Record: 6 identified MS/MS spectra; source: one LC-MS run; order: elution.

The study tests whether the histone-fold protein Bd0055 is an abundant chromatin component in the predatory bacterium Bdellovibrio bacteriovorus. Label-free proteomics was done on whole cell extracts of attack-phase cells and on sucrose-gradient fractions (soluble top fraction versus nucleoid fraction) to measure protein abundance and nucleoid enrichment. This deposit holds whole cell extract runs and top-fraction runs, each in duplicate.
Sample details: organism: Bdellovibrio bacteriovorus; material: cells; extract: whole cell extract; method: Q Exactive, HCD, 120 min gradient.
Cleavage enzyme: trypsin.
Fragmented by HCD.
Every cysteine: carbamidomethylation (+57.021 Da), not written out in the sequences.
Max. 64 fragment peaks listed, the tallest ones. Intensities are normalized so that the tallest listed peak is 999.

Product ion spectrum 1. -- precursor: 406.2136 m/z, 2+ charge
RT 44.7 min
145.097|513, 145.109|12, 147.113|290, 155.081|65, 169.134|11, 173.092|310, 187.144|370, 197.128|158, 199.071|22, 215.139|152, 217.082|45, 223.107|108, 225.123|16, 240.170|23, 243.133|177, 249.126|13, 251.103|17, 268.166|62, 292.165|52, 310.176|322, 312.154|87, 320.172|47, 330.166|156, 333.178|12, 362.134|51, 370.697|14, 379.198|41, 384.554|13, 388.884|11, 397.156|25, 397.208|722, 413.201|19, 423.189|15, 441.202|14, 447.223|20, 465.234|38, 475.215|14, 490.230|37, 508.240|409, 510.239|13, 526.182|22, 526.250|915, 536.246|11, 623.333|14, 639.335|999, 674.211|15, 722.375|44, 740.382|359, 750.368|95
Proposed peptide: ATIESYK
Est. probability: 0.99
Molecular formula: C36H58N8O13
Calculated monoisotopic mass: 810.4123 Da
Backbone bonds with an ion: 6 of 6
Source protein: Small ribosomal subunit protein bS6 (rpsF, Q6MRP3)
Species: Bdellovibrio bacteriovorus
Precursor neutral mass: 810.413 Da
Labelled peaks: a2 at 145.097 | y1 at 147.113 | b2-18 at 155.081 | b2 at 173.092 | internal TI-28 at 187.144 | internal TI-18 at 197.128 | internal ES-18 at 199.071 | internal TI at 215.139 | internal ES at 217.082 | internal SY-28 at 223.107 | internal IE-18 at 225.123 | internal IE at 243.133 | internal SY at 251.103 | b3-18 at 268.166 | y2-18 at 292.165 | y2 at 310.176 | internal IES-18 at 312.154 | y5^2 at 320.172 | internal IES at 330.166 | y6^2 at 370.697 | y3-18 at 379.198 | y3 at 397.208 | y4-18 at 508.240 | y4 at 526.250 | y5 at 639.335 | y6-18 at 722.375 | y6 at 740.382

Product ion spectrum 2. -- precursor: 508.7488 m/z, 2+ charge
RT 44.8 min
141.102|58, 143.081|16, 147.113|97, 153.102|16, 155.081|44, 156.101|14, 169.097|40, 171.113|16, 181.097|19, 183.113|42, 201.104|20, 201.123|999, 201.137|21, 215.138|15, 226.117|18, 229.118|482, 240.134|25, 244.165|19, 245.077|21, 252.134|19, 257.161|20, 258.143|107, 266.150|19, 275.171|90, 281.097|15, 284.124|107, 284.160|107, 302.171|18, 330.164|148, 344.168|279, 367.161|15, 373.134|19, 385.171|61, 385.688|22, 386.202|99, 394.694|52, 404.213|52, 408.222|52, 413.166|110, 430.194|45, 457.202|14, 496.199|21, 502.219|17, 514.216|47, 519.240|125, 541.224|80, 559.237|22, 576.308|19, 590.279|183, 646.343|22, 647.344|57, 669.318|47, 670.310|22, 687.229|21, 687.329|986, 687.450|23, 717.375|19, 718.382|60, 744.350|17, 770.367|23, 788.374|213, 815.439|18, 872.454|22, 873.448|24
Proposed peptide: DLTPADEQK
Est. probability: 0.99
Molecular formula: C42H69N11O18
Calculated monoisotopic mass: 1015.4822 Da
Backbone bonds with an ion: 7 of 8
Precursor neutral mass: 1015.483 Da
Labelled peaks: internal PA-28 at 141.102 | y1 at 147.113 | internal PA at 169.097 | a2 at 201.123 | internal LT at 215.138 | b2 at 229.118 | internal DE at 245.077 | y2-18 at 257.161 | y2-17 at 258.143 | y2 at 275.171 | internal PAD at 284.124 | a3 at 302.171 | b3 at 330.164 | y6^2 at 344.168 | internal DEQ at 373.134 | internal TPAD at 385.171 | y7-18^2 at 385.688 | y3-18 at 386.202 | y7^2 at 394.694 | y3 at 404.213 | internal PADE at 413.166 | y4-17 at 502.219 | y4 at 519.240 | internal PADEQ at 541.224 | y5 at 590.279 | y6-18 at 669.318 | y6-17 at 670.310 | y6 at 687.329 | y7-18 at 770.367 | y7 at 788.374

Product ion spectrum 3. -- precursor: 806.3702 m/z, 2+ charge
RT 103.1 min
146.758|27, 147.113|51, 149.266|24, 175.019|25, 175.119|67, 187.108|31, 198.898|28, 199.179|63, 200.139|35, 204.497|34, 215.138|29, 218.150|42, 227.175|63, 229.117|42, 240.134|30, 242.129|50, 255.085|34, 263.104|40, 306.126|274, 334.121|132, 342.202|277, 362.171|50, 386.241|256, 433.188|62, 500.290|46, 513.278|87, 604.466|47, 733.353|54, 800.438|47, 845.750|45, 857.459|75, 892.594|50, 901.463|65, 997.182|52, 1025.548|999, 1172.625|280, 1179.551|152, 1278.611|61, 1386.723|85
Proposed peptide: M[Oxidation]WVDYCQLNPAAK
Est. probability: 0.99
Molecular formula: C71H106N18O21S2
Calculated monoisotopic mass: 1610.7221 Da
Backbone bonds with an ion: 7 of 12
Source protein: 2-oxoadipate dioxygenase/decarboxylase (B9G79_07120, A0A1Z3N7B6)
Species: Bdellovibrio bacteriovorus
Precursor neutral mass: 1610.726 Da
Labelled peaks: y1 at 147.113 | y2-18 at 200.139 | y2 at 218.150 | internal PAA at 240.134 | a2 at 306.126 | b2 at 334.121 | y4 at 386.241 | b3 at 433.188 | y5 at 500.290 | y8 at 901.463 | y10 at 1179.551 | y11 at 1278.611
Further peaks fit a co-eluting peptide: IIDVFPAGQQQQIR/2 at m/z 806.94, with y1 at 175.119 | b2 at 227.175 | b3 at 342.202 | y6 at 800.438 | y7 at 857.459 | y9 at 1025.548

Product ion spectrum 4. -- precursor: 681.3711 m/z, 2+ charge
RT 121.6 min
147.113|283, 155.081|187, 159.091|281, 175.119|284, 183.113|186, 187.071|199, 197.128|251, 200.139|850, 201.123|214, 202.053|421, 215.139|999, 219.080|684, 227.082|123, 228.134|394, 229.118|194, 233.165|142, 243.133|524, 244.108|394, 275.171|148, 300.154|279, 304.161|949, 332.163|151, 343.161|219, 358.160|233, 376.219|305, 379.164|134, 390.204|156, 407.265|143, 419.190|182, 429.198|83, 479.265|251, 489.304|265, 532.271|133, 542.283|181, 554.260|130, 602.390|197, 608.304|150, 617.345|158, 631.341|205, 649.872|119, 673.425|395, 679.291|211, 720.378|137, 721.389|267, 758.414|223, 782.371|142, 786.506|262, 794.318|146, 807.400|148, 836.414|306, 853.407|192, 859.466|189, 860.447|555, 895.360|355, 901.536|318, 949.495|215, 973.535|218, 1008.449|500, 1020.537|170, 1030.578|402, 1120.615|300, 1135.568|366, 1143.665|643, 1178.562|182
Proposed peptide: AM[Oxidation]LEDIAILTGAK
Est. probability: 0.99
Molecular formula: C59H104N14O20S
Calculated monoisotopic mass: 1360.7272 Da
Backbone bonds with an ion: 10 of 12
Source protein: Chaperonin GroEL (groEL, Q6MRI1)
Species: Bdellovibrio bacteriovorus
Precursor neutral mass: 1360.728 Da
Labelled peaks: y1 at 147.113 | b2-64 at 155.081 | y2-18 at 200.139 | y2-17 at 201.123 | b2 at 219.080 | y3 at 275.171 | internal DIA at 300.154 | b3 at 332.163 | internal LED at 358.160 | y4 at 376.219 | internal EDIA at 429.198 | y5 at 489.304 | y6 at 602.390 | y7 at 673.425 | y8 at 786.506 | y9 at 901.536 | y10 at 1030.578 | y11 at 1143.665
Further peaks fit a co-eluting peptide: NLDALDLEFNAK/2 at m/z 681.85, with b2 at 228.134 | b3 at 343.161 | y4 at 479.265 | y5 at 608.304 | y6 at 721.389 | y7 at 836.414 | y8 at 949.495 | y9 at 1020.537 | y10 at 1135.568

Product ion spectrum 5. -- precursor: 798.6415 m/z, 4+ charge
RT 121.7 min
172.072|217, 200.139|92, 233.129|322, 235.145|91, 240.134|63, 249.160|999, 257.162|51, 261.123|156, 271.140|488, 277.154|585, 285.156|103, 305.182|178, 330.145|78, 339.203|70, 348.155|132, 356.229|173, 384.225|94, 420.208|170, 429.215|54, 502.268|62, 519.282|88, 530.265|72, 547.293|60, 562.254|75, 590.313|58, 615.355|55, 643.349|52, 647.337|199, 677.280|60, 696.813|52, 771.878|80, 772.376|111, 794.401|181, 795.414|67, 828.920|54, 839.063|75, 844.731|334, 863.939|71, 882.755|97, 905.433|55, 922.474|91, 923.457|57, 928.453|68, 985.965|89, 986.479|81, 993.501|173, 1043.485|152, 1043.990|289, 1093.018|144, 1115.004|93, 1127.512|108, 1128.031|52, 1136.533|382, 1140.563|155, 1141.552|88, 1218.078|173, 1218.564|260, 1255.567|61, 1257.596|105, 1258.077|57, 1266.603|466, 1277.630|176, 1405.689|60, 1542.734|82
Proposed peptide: LYVGNLPYSVDDEALHQHFAQFGAVDSAK
Est. probability: 0.99
Molecular formula: C145H211N37O45
Calculated monoisotopic mass: 3190.5360 Da
Backbone bonds with an ion: 22 of 28
Precursor neutral mass: 3190.537 Da
Labelled peaks: internal GN at 172.072 | y2-18 at 200.139 | internal PY-28 at 233.129 | a2 at 249.160 | internal PY at 261.123 | internal VGN at 271.140 | b2 at 277.154 | internal GNL at 285.156 | y3 at 305.182 | internal PYS-18 at 330.145 | internal PYS at 348.155 | internal VGNL at 384.225 | y4 at 420.208 | y5 at 519.282 | b5-17 at 530.265 | b5 at 547.293 | internal PYSVD at 562.254 | y6 at 590.313 | b6-17 at 643.349 | y7 at 647.337 | internal PYSVDD at 677.280 | y14^2 at 771.878 | y14^2 M+1 at 772.376 | y8 at 794.401 | y23^3 at 844.731 | y16^2 at 863.939 | y9-17 at 905.433 | y9 at 922.474 | y17^2 at 928.453 | y18^2 at 985.965 | y10 at 993.501 | y19^2 at 1043.485 | y19^2 M+1 at 1043.990 | y20^2 at 1093.018 | y21-18^2 at 1127.512 | y21-17^2 at 1128.031 | y21^2 at 1136.533 | y11 at 1140.563 | y22^2 at 1218.078 | y23-18^2 at 1257.596 | y23-17^2 at 1258.077 | y23^2 at 1266.603 | y12 at 1277.630 | y13 at 1405.689 | y14 at 1542.734

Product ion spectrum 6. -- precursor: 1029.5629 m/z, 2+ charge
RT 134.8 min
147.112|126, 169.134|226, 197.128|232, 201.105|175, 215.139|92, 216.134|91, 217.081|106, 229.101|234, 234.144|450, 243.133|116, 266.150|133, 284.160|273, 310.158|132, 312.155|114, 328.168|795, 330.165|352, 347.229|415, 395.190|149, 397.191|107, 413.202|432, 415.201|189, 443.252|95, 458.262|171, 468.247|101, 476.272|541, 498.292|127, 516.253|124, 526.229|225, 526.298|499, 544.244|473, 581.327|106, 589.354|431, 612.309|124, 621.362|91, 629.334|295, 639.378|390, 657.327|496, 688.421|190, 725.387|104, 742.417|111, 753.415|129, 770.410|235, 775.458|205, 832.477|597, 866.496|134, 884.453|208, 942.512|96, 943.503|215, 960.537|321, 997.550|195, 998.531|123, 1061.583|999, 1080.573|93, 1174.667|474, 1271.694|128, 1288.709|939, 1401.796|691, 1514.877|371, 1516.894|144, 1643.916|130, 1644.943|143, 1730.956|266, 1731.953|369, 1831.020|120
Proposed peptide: MPVSELLNLTQGSVIELSK
Est. probability: 0.99
Molecular formula: C90H156N22O30S
Calculated monoisotopic mass: 2057.1078 Da
Backbone bonds with an ion: 17 of 18
Source protein: Flagellar motor switch protein FliN (B9G79_02810, A0A1Z3N527)
Species: Bdellovibrio bacteriovorus
Precursor neutral mass: 2057.111 Da
Labelled peaks: y1 at 147.112 | internal PV-28 at 169.134 | internal PV at 197.128 | a2 at 201.105 | internal LT at 215.139 | y2-18 at 216.134 | internal SE at 217.081 | b2 at 229.101 | y2 at 234.144 | internal EL at 243.133 | internal PVS-18 at 266.150 | internal PVS at 284.160 | b3-18 at 310.158 | internal SEL-18 at 312.155 | b3 at 328.168 | internal SEL at 330.165 | y3 at 347.229 | b4-18 at 397.191 | internal PVSE at 413.202 | b4 at 415.201 | internal SELL at 443.252 | y4-18 at 458.262 | y4 at 476.272 | b5-18 at 526.229 | b5 at 544.244 | y5 at 589.354 | a6 at 629.334 | b6 at 657.327 | y6 at 688.421 | a7 at 742.417 | b7 at 770.410 | y7 at 775.458 | y8 at 832.477 | b8 at 884.453 | y9-17 at 943.503 | y9 at 960.537 | y10 at 1061.583 | b10-18 at 1080.573 | y11 at 1174.667 | y12-17 at 1271.694 | y12 at 1288.709 | y13 at 1401.796 | y14 at 1514.877 | y15 at 1643.916 | y16 at 1730.956 | y16 M+1 at 1731.953